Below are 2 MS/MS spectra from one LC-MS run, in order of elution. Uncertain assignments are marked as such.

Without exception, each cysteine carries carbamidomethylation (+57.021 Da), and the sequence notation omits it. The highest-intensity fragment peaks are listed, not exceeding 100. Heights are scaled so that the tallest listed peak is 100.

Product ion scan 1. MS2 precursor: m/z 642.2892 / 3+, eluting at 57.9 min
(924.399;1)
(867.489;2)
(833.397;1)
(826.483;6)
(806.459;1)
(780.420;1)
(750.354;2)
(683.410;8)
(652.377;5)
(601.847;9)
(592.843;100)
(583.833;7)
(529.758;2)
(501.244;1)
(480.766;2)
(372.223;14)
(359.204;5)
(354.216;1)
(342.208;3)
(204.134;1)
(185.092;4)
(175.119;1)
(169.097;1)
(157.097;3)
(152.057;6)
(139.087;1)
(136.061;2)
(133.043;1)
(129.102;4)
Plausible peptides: {"VSSSS(ph)PQSGCPSPTIPAGK selected as M+1": "less likely", "VS(ph)SSSPQSGCPSPTIPAGK selected as M+1": "less likely", "VSSS(ph)SPQSGCPSPTIPAGK selected as M+1": "less likely", "VSSSSPQS(ph)GCPSPTIPAGK selected as M+1": "less likely"}
Annotated peaks for the first candidate:
- y(1)-H2O, 129.10
- imm. C(cam), 133.04
- b(2)-H2O, 169.10
- y(2), 204.13
- y(7)++, 342.21
- y(4)-H2O, 354.22
- y(4), 372.22
- y(7), 683.41
- y(9), 867.49

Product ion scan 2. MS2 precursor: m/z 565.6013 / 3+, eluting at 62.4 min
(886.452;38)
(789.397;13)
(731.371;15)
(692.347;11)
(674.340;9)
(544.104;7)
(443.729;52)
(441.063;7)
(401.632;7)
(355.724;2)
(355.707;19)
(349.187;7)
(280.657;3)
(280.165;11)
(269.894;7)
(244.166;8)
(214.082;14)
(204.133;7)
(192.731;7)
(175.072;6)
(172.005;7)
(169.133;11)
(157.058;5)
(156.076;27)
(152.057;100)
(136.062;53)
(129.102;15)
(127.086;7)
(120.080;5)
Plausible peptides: {"SSGLST(ph)PVPPSAGHLAH": "about even", "SSGLS(ph)TPVPPSAGHLAH": "less likely", "SS(ph)GLSTPVPPSAGHLAH": "less likely"}
Annotated peaks for the first candidate:
- y(1), 156.08
- b(2)-H2O, 157.06
- b(2), 175.07
- b(3)-H2O, 214.08
- y(9)++, 443.73
- y(7)-H2O, 674.34
- y(7), 692.35
- y(8), 789.40
- y(9), 886.45

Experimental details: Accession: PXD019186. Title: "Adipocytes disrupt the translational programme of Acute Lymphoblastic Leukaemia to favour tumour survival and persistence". The analysed material came from Homo sapiens. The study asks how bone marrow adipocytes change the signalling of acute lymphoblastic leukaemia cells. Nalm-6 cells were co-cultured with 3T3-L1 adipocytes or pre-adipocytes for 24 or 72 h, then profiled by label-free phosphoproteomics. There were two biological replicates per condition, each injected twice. Sample conditions: strain: Nalm-6; material: leukaemia cells isolated from co-culture; health: acute lymphoblastic leukaemia; medium: RPMI 1640 with 10% FBS; extract: phosphopeptides (TiO2 enrichment). Peptides were generated by digestion with trypsin. MS instrument: Q Exactive.